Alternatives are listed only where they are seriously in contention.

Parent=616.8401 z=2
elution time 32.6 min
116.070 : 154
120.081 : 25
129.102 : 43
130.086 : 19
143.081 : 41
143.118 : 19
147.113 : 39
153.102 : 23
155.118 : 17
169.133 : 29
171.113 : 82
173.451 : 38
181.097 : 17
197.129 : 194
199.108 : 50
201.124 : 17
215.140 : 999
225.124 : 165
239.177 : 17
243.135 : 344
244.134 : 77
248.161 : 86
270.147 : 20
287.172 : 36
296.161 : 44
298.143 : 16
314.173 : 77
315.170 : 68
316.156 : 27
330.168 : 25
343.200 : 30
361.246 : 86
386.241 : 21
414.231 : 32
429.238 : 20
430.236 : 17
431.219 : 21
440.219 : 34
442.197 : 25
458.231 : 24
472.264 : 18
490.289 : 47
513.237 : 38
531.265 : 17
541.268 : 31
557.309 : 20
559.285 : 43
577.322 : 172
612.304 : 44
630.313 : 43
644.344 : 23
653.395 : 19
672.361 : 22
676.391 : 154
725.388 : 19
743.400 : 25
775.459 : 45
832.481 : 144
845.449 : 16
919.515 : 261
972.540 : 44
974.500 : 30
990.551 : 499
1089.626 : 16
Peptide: (+42.01)-TVASGVVSEITK
Confidence in the match: leaning, 65%
Also possible: none close
Peak labels:
- 116.070: a1
- 129.102: y1-H2O
- 130.086: y1-NH3
- 143.118: internal VA-CO
- 147.113: y1
- 171.113: internal VA
- 215.140: a2
- 225.124: b2-H2O
- 243.135: b2
- 248.161: y2
- 296.161: b3-H2O
- 314.173: b3
- 315.170: internal VASG
- 330.168: internal SEI
- 343.200: internal SGVV
- 361.246: y3
- 429.238: internal VSEI
- 431.219: internal SEIT
- 440.219: b5-H2O
- 458.231: b5
- 490.289: y4
- 577.322: y5
- 676.391: y6
- 725.388: b8-H2O
- 743.400: b8
- 775.459: y7
- 832.481: y8
- 919.515: y9
- 972.540: y10-H2O
- 990.551: y10
- 1089.626: y11

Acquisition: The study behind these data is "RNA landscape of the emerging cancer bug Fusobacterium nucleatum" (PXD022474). The sample material stems from Fusobacterium nucleatum subsp. nucleatum ATCC 23726. Sample details: strain: ATCC 23726. Protease for the digest: trypsin. The fragmentation method was HCD, and the measurements were made on Orbitrap Fusion.